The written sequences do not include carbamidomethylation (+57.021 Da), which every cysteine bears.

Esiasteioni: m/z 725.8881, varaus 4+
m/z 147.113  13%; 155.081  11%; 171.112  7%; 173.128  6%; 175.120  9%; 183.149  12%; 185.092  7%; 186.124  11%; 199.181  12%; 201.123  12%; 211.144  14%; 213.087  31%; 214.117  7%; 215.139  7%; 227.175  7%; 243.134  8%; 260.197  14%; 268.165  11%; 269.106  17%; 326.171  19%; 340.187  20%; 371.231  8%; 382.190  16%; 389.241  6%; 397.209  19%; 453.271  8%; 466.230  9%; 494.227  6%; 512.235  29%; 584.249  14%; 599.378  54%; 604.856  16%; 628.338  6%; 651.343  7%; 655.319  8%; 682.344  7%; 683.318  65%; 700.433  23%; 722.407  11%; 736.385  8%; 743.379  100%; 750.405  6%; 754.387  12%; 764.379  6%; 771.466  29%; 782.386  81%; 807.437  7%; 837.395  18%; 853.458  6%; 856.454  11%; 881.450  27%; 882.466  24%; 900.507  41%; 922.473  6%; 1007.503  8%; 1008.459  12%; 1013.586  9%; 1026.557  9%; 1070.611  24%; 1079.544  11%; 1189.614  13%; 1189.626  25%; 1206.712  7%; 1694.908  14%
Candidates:
  MHISDVVVPDLPGLEDLGIEATPLELK (99%)
Modified residues: none; Theoretical neutral mass: 2899.5253 Da; Cleavages seen: 16 of 26; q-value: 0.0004; Protein match: NADH dehydrogenase [ubiquinone] 1 alpha subcomplex subunit 9, mitochondrial (Ndufa9, G3GUK6); Residues: 322-348; Species: Cricetulus griseus; Order not fixed by the main ion series: M1-H2, S4-D5, P9-L11, P12-L17, P23-L24
Assigned peaks:
147.113,y1
260.197,y2
389.241,y3
599.378,y5
700.433,y6
771.466,y7
900.507,y8
1013.586,y9
1070.611,y10
1694.908,y16
269.106,b2
382.190,b3
584.249,b5
683.318,b6
782.386,b7
881.450,b8
371.231,y3-18
764.379,b7-18
655.319,a6
754.387,a7
853.458,a8
155.081,internal-PG
171.112,internal-GL
173.128,internal-IS-28
183.149,internal-LP-28
185.092,internal-PD-28
201.123,internal-IS
211.144,internal-LP
213.087,internal-PD
215.139,internal-LE-28
243.134,internal-LE
268.165,internal-LPG
326.171,internal-PDL
340.187,internal-PLE
397.209,internal-PGLE
453.271,internal-PLEL
512.235,internal-PGLED

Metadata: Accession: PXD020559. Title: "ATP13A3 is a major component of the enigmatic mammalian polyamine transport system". The sample was obtained from Cricetulus griseus. Conditions of this sample: strain: CHO cells; material: cells; extract: membrane fraction. Peptides were produced with trypsin as the protease. Analysis was carried out on Q Exactive HF. Fragment m/z values are singly charged equivalents where a charge could be assigned, and as recorded otherwise.